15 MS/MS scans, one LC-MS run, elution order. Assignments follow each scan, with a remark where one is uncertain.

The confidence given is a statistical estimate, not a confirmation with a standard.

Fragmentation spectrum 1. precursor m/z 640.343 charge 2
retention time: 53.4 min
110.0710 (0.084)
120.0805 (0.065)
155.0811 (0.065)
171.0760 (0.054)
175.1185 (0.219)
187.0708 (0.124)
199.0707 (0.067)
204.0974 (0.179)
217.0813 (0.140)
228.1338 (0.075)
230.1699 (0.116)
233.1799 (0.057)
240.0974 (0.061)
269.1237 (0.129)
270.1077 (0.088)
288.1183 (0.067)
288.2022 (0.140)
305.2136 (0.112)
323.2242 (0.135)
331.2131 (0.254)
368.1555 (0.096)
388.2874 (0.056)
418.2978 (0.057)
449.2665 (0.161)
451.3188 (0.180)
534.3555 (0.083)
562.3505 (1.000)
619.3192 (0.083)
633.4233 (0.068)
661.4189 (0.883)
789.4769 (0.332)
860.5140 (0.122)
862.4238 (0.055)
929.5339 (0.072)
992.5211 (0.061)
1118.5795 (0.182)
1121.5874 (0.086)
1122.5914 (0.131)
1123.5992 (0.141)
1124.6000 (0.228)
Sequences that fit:
  (tmtpro)-GSLVQASEAN 0.99
Matched intensity: 57%; Species: Homo sapiens; Order taken from the database: G1-S2, S7-E8, A9-N10
Assignments: 204.0974: y2, 449.2665: b2, 562.3505: b3, 661.4189: b4, 789.4769: b5, 860.5140: b6, 187.0708: y2-NH3, 929.5339: b7-H2O, 534.3555: a3, 633.4233: a4, 199.0707: internal-SE-H2O, 217.0813: internal-SE, 228.1338: internal-VQ, 270.1077: internal-ASE-H2O, 288.1183: internal-ASE, 305.2136: cleaved tag

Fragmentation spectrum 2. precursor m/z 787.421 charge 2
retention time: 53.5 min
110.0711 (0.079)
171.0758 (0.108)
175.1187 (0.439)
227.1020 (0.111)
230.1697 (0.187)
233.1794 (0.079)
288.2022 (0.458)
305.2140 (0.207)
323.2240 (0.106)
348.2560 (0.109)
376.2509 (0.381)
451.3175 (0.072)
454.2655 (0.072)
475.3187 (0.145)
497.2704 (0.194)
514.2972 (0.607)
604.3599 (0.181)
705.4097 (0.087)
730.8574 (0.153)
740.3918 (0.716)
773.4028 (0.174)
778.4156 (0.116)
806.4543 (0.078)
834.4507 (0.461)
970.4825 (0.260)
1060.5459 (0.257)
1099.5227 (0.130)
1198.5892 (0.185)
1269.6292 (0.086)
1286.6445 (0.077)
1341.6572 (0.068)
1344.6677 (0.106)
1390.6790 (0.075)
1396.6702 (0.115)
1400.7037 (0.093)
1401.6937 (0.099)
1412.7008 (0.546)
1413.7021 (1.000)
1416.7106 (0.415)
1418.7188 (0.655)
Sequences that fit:
  (tmtpro)-AVETEPEPELR 0.99
Matched intensity: 55%; Species: Homo sapiens; Order taken from the database: P6-E7, P8-E9
Assignments: 175.1187: y1, 288.2022: y2, 514.2972: y4, 740.3918: y6, 970.4825: y8, 1099.5227: y9, 1198.5892: y10, 376.2509: b1, 475.3187: b2, 604.3599: b3, 705.4097: b4, 834.4507: b5, 1060.5459: b7, 1286.6445: b9, 497.2704: y4-NH3, 348.2560: a1, 806.4543: a5, 778.4156: precursor-H2O^2+, 227.1020: internal-EP, 305.2140: cleaved tag

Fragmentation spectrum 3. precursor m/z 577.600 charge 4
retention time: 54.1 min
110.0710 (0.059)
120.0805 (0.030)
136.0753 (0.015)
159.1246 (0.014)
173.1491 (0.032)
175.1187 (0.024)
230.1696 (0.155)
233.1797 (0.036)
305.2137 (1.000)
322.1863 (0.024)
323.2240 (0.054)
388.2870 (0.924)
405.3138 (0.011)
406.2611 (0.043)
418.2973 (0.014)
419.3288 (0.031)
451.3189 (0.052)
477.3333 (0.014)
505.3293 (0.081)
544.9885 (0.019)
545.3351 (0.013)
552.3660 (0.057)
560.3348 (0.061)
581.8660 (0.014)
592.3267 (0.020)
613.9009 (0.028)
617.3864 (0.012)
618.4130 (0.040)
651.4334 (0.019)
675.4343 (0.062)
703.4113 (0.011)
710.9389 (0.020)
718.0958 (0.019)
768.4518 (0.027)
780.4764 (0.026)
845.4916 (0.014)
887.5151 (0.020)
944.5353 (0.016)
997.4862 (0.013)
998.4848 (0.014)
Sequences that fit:
  (tmtpro)-TVIGPDGHK(tmtpro)E(me)VTK(tmtpro) 0.85
Matched intensity: 50%; Species: Homo sapiens; Order taken from the database: K9-E10
Assignments: 451.3189: y1, 552.3660: y2, 651.4334: y3, 613.9009: y5^2+, 710.9389: y7^2+, 768.4518: y8^2+, 544.9885: y9^3+, 845.4916: y10^2+, 406.2611: b1, 505.3293: b2, 618.4130: b3, 675.4343: b4, 887.5151: b6, 944.5353: b7, 477.3333: a2, 110.0710: imm. H, 305.2137: cleaved tag

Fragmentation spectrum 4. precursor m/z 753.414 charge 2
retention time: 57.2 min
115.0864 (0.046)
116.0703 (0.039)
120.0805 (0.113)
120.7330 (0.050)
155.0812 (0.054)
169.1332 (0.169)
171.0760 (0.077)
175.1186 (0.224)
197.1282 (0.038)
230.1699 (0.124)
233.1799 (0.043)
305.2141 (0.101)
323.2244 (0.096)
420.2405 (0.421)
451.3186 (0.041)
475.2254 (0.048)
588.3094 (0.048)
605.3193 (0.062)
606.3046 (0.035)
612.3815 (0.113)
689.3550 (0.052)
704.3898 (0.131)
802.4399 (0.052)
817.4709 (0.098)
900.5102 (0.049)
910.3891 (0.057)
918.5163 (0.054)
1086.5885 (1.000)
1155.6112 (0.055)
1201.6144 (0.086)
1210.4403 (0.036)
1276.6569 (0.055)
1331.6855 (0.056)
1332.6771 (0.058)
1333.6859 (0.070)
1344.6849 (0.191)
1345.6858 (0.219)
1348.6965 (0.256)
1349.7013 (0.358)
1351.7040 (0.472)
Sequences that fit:
  (tmtpro)-DGQVITIGNER 0.99
Matched intensity: 44%; Order taken from the database: G2-Q3, G8-E10
Assignments: 175.1186: y1, 475.2254: y4, 588.3094: y5, 689.3550: y6, 802.4399: y7, 1086.5885: y10, 420.2405: b1, 605.3193: b3, 704.3898: b4, 817.4709: b5, 918.5163: b6, 900.5102: b6-H2O, 305.2141: cleaved tag

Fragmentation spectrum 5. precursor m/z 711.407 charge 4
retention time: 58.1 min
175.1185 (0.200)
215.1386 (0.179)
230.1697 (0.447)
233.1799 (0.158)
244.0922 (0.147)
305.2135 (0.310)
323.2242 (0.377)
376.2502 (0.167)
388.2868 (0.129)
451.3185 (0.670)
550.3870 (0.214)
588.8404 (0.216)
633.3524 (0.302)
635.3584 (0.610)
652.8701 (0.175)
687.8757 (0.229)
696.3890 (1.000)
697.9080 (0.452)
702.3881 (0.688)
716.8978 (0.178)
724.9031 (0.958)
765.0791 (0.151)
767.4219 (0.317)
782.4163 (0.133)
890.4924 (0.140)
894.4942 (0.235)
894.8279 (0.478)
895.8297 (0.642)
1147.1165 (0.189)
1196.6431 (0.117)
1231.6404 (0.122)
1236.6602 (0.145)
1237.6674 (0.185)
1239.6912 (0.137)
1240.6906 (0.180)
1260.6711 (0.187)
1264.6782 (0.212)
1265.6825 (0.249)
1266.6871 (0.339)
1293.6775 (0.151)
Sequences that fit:
  (tmtpro)-AK(tmtpro)QTLEN(deam)ERGELANEVK(tmtpro) 0.70
Assignments: 451.3185: y1, 550.3870: y2, 724.9031: y10^2+, 782.4163: y11^2+, 376.2502: b1, 697.9080: b7^2+, 1147.1165: b15^2+, 765.0791: b15^3+, 1196.6431: b16^2+, 305.2135: cleaved tag

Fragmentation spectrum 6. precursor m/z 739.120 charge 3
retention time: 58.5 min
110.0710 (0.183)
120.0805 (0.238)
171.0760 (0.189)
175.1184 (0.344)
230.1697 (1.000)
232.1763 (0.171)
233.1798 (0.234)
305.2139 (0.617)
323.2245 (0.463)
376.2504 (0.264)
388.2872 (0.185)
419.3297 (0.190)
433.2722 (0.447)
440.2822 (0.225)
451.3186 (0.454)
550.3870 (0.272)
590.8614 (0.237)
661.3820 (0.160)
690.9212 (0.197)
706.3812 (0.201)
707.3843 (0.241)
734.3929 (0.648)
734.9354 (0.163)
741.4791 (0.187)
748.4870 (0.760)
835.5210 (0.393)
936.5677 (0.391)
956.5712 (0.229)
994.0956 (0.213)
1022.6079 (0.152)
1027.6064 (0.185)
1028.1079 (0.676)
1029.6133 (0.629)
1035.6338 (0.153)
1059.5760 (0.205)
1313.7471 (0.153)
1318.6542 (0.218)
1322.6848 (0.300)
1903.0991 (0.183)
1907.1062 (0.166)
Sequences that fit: no peptide assigned

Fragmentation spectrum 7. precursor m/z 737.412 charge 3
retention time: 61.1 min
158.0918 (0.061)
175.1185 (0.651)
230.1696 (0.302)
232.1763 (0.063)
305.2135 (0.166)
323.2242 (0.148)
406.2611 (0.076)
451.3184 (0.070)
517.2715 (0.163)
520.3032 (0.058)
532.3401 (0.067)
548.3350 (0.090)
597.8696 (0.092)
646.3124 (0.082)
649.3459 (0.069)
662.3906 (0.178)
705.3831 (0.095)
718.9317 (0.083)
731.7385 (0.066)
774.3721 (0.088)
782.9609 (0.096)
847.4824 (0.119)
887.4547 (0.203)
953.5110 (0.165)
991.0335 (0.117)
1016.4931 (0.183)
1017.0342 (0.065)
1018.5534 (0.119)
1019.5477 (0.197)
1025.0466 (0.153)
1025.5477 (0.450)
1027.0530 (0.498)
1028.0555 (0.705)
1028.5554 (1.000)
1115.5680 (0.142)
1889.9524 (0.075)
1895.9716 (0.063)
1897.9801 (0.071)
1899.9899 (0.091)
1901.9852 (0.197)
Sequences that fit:
  (tmtpro)-TNE(me)K(tmtpro)VELQELNDR 0.90
Matched intensity: 37%; Order taken from the database: E3-K4, L10-D12
Assignments: 175.1185: y1, 517.2715: y4, 646.3124: y5, 774.3721: y6, 887.4547: y7, 1016.4931: y8, 1115.5680: y9, 406.2611: b1, 520.3032: b2, 548.3350: b4^2+, 597.8696: b5^2+, 662.3906: b6^2+, 718.9317: b7^2+, 782.9609: b8^2+, 847.4824: b9^2+, 1018.5534: b12^2+, 158.0918: y1-NH3, 731.7385: precursor-NH3^3+, 305.2135: cleaved tag

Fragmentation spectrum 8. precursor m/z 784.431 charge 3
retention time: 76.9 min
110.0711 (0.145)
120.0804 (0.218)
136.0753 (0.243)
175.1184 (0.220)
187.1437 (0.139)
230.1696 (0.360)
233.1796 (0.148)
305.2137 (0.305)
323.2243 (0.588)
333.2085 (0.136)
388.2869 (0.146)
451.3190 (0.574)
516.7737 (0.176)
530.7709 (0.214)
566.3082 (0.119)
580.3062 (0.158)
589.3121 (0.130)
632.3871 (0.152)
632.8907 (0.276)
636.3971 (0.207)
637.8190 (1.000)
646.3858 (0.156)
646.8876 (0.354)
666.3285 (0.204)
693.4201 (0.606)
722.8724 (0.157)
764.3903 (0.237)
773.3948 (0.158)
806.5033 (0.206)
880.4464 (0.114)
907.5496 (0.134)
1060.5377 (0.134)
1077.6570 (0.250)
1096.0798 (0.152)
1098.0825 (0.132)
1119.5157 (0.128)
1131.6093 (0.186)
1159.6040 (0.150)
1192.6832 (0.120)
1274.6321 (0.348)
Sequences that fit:
  (tmtpro)-DRSSFYVN(deam)GLTLGGQK(tmtpro) 0.99
Matched intensity: 63%; Species: Homo sapiens; Order taken from the database: D1-Y6, G14-Q15
Assignments: 451.3190: y1, 636.3971: y3, 693.4201: y4, 806.5033: y5, 907.5496: y6, 1077.6570: y8, 1192.6832: y9, 646.3858: y10^2+, 1060.5377: b6, 530.7709: b6^2+, 1159.6040: b7, 580.3062: b7^2+, 1274.6321: b8, 637.8190: b8^2+, 666.3285: b9^2+, 722.8724: b10^2+, 773.3948: b11^2+, 880.4464: b5-NH3, 764.3903: b11-H2O^2+, 1131.6093: a7, 120.0804: imm. F, 136.0753: imm. Y, 305.2137: cleaved tag

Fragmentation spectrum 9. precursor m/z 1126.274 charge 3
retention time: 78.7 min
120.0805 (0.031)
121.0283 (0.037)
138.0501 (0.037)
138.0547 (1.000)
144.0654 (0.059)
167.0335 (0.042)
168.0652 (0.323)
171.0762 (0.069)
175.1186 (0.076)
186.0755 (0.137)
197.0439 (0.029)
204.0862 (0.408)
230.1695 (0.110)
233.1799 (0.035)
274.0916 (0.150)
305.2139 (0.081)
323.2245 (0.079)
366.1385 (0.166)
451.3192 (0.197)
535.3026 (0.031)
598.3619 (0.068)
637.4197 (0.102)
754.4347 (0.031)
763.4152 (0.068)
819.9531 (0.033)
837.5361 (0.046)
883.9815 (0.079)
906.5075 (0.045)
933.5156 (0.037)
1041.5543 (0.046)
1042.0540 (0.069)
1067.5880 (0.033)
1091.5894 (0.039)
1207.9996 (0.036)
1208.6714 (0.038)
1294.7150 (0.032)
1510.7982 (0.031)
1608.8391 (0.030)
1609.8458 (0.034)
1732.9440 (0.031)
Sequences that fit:
  (tmtpro)-TEIDK(tmtpro)PSQMQVTDVQDN(deam)SISVK(tmtpro) picked at isotope +1 0.90
Matched intensity: 25%; Species: Homo sapiens; Order taken from the database: T1-E2, I3-D4, P6-Q8, T12-D13, V14-Q15, D16-N17, S18-I19, S20-V21
Assignments: 451.3192: y1, 637.4197: y3, 837.5361: y5, 1067.5880: y7, 1294.7150: y9, 1510.7982: y11, 1609.8458: y12, 535.3026: b2, 763.4152: b4, 598.3619: b5^2+, 754.4347: b8^2+, 819.9531: b9^2+, 883.9815: b10^2+, 933.5156: b11^2+, 1041.5543: b13^2+, 305.2139: cleaved tag, 1042.0540: b13^2+ iso1

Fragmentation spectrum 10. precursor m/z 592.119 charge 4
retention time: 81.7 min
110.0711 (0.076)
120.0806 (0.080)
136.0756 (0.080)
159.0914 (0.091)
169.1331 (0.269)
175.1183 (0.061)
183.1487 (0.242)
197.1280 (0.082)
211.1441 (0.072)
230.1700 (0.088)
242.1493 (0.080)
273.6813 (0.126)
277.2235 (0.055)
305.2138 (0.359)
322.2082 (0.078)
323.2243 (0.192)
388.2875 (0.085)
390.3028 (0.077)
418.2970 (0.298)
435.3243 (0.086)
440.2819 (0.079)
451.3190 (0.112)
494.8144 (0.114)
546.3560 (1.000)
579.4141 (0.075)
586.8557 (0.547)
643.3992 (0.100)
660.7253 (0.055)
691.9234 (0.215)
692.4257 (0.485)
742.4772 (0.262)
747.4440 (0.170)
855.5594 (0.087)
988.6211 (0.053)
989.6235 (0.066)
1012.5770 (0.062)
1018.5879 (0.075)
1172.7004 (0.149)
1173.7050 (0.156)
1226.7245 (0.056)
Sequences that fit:
  (tmtpro)-LQPVLQPLPSPGVGGK(tmtpro)R(me) 0.35
Assignments: 988.6211: y7, 494.8144: y7^2+, 1172.7004: y9, 586.8557: y9^2+, 691.9234: y11^2+, 418.2970: b1, 546.3560: b2, 742.4772: b4, 855.5594: b5, 747.4440: y12-NH3^2+, 390.3028: a1, 169.1331: internal-PV-CO, 183.1487: internal-PL-CO, 197.1280: internal-PV, 211.1441: internal-PL, 242.1493: internal-LQ, 305.2138: cleaved tag, 989.6235: y7 iso1, 1173.7050: y9 iso1

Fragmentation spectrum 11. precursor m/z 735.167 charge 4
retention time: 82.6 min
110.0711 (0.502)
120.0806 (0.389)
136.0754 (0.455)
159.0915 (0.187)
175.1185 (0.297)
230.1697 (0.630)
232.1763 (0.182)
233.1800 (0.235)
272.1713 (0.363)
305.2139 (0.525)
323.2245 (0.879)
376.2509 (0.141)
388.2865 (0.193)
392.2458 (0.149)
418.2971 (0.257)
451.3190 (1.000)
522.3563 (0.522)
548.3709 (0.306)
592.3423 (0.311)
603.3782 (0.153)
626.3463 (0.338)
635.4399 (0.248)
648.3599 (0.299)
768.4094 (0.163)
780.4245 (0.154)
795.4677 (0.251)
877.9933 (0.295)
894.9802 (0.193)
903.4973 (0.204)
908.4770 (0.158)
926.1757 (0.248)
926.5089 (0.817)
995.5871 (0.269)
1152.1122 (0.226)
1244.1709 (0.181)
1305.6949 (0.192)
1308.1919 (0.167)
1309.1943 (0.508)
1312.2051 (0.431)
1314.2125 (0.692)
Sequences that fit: not identified

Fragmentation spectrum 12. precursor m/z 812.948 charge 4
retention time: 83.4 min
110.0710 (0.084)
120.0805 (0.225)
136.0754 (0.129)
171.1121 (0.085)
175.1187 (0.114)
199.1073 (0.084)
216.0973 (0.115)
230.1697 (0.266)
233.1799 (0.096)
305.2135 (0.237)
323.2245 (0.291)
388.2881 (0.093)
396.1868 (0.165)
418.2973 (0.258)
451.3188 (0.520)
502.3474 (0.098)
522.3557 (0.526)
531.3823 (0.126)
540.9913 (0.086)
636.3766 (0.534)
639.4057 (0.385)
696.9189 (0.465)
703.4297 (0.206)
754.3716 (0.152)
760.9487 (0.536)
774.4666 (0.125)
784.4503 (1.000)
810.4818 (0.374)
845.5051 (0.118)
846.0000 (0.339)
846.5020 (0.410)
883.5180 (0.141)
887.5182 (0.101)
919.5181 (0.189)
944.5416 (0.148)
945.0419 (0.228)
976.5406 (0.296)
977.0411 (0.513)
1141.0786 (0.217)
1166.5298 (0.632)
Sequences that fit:
  (tmtpro)-LIGDAAK(tmtpro)N(deam)QVAM(ox)NPTNTVFDAK(tmtpro) picked at isotope +1 0.85
Matched intensity: 68%; Species: Homo sapiens; Order taken from the database: G3-D4, P14-T17, F19-D20
Assignments: 451.3188: y1, 522.3557: y2, 784.4503: y4, 883.5180: y5, 418.2973: b1, 531.3823: b2, 703.4297: b4, 774.4666: b5, 845.5051: b6, 639.4057: b7^2+, 696.9189: b8^2+, 760.9487: b9^2+, 810.4818: b10^2+, 846.0000: b11^2+, 919.5181: b12^2+, 976.5406: b13^2+, 171.1121: internal-IG, 199.1073: internal-PT, 216.0973: internal-TN, 120.0805: imm. F, 305.2135: cleaved tag, 846.5020: b11^2+ iso1, 977.0411: b13^2+ iso1

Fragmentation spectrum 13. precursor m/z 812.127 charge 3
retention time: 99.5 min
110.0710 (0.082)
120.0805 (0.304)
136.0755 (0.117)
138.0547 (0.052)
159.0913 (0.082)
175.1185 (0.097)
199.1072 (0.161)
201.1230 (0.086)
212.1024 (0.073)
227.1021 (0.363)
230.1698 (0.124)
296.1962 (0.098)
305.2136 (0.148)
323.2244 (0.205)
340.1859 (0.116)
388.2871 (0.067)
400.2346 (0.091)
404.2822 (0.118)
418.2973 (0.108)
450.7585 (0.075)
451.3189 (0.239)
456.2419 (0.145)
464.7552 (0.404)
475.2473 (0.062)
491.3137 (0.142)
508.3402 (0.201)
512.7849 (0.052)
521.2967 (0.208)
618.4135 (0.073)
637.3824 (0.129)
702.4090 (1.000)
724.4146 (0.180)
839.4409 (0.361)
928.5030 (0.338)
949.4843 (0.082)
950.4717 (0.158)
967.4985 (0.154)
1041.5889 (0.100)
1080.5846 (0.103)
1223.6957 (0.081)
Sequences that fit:
  (tmtpro)-VSPNPELLSLLQN(deam)SEGK(tmtpro) 0.99
Matched intensity: 65%; Species: Homo sapiens; Order taken from the database: P3-N4, P5-E6, L8-L10
Assignments: 451.3189: y1, 508.3402: y2, 637.3824: y3, 724.4146: y4, 839.4409: y5, 967.4985: y6, 1080.5846: y7, 404.2822: b1, 491.3137: b2, 702.4090: b4, 928.5030: b6, 1041.5889: b7, 949.4843: y6-H2O, 950.4717: y6-NH3, 475.2473: y6-H2O^2+, 1223.6957: b9-H2O, 199.1072: internal-PE-CO, 201.1230: internal-LS, 212.1024: internal-PN, 227.1021: internal-PE, 340.1859: internal-PEL, 305.2136: cleaved tag

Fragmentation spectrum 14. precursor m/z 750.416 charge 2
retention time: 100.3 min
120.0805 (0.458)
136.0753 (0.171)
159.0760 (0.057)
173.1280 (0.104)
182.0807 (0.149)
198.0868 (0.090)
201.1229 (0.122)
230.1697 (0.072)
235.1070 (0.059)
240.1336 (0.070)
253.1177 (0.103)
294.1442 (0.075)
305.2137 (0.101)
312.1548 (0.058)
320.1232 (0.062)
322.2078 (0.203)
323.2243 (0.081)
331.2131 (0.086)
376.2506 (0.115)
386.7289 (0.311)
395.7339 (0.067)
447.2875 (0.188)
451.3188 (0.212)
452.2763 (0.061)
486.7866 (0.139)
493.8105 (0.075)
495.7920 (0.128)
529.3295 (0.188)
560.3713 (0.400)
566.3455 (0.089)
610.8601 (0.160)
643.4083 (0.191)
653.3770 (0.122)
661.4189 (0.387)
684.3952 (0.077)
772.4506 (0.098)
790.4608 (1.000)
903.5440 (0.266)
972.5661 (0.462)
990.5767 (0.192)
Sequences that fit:
  (tmtpro)-AALTELSLGSAY 0.99
Matched intensity: 59%; Species: Homo sapiens; Order taken from the database: L8-S10
Assignments: 182.0807: y1, 253.1177: y2, 376.2506: b1, 447.2875: b2, 560.3713: b3, 661.4189: b4, 790.4608: b5, 903.5440: b6, 990.5767: b7, 235.1070: y2-H2O, 643.4083: b4-H2O, 772.4506: b5-H2O, 972.5661: b7-H2O, 159.0760: internal-SA, 173.1280: internal-LS-CO, 201.1229: internal-LS, 136.0753: imm. Y, 305.2137: cleaved tag

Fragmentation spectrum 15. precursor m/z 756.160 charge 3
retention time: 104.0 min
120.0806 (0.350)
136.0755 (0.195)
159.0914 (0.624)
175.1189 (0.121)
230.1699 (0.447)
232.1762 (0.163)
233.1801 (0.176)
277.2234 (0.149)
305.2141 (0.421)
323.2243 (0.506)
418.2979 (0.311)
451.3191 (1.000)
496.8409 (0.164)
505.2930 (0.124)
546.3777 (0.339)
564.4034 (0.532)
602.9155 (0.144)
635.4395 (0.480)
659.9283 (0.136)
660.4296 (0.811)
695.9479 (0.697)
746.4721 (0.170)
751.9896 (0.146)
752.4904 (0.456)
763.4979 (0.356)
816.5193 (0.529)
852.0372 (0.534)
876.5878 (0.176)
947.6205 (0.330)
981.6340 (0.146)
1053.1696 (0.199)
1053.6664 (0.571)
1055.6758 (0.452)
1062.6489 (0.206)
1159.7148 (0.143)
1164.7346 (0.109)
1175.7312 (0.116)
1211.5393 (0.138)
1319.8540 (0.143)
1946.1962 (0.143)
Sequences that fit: unidentified

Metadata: Source species: Homo sapiens. enzyme=trypsin. The mass spectrometer used was Orbitrap Exploris 480, with HCD as the fragmentation method.